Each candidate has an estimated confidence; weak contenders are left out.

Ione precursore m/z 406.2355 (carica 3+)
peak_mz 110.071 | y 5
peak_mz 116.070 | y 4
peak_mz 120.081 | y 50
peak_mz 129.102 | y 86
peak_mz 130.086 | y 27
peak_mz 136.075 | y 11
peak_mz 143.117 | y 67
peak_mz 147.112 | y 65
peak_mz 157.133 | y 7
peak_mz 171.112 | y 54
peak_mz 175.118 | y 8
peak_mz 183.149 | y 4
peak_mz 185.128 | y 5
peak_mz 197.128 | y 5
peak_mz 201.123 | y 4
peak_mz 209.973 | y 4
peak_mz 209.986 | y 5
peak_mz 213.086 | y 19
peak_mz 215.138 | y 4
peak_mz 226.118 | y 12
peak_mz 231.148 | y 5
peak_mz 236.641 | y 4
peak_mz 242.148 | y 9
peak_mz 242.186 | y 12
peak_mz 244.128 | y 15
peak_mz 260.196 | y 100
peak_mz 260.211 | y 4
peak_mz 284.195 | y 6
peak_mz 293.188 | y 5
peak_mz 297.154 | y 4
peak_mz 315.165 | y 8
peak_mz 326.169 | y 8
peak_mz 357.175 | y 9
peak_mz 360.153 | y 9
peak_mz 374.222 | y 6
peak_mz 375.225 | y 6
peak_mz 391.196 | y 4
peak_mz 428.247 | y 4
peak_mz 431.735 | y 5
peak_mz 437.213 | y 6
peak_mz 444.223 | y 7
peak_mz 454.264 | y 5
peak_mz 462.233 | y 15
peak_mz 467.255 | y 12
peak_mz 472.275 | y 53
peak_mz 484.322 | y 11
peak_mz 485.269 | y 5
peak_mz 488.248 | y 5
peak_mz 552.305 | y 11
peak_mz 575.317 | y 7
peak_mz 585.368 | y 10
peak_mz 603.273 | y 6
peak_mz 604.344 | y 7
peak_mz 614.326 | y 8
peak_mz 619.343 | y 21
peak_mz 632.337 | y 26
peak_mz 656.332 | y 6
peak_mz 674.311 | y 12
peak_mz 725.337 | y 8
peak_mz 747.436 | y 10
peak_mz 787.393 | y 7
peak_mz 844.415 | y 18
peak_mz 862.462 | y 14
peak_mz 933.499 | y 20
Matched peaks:
120.081: imm. F
129.102: y1-H2O
130.086: y1-NH3
143.117: a2
147.112: y1
157.133: int LA-CO
171.112: b2
185.128: int LA
213.086: int PD
236.641: y4++
242.148: int GLA
242.186: y2-H2O
244.128: int DK
260.196: y2
284.195: b3
315.165: int ADK
326.169: int PDI
357.175: int GLAD
360.153: int FPD
374.222: y6++
375.225: y3
391.196: int DKF
428.247: int LADK
431.735: y7++
454.264: y4-H2O
462.233: int ADKF
467.255: y8++
472.275: y4
488.248: int DKFP
552.305: y10++
619.343: y5
747.436: y6
862.462: y7
933.499: y8
Rank 1: LGLADKFPDIK, probability 99%
Modified residues: none; Molecular formula: C57H93N13O16; Backbone bonds with an ion: 10 of 10; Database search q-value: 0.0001; Observed mass: 1215.685 Da; Cleavage: one end was not made by the enzyme; Stretches of unproven order: none

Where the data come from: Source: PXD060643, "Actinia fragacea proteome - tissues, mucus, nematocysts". Biological source: Actinia fragacea. Sample conditions: extract: SDT buffer protein extract, trypsin digest. Enzyme used for proteolysis: trypsin. How were the spectra acquired? On Q Exactive HF, using HCD.